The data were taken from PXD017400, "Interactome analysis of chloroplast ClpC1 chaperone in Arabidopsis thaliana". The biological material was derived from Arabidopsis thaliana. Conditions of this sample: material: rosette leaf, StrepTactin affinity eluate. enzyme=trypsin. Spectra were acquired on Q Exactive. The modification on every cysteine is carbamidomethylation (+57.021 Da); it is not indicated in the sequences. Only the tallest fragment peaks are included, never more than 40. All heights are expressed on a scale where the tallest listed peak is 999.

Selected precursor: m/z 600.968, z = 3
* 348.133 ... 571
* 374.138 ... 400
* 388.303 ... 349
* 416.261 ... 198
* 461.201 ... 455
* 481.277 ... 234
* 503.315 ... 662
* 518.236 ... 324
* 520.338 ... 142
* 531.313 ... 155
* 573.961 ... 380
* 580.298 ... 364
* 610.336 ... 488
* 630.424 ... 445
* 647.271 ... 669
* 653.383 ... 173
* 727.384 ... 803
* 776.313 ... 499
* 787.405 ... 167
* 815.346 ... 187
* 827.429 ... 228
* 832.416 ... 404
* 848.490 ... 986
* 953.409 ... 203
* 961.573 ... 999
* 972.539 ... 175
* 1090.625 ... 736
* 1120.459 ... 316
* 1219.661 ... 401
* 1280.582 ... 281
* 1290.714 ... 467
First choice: M[Oxidation]AEYAEELW[Dioxidation]ELLKK (high)
Monoisotopic mass: 1799.8652 Da | Matched intensity: 54%
Peak annotations: 961.573 y7 | 848.490 y6 | 727.384 y11^2+ | 1090.625 y8 | 647.271 b6-64 | 776.313 b7-64 | 610.336 y9^2+ | 1290.714 y10 | 630.424 y5 | 1219.661 y9 | 827.429 y13^2+ | 953.409 b8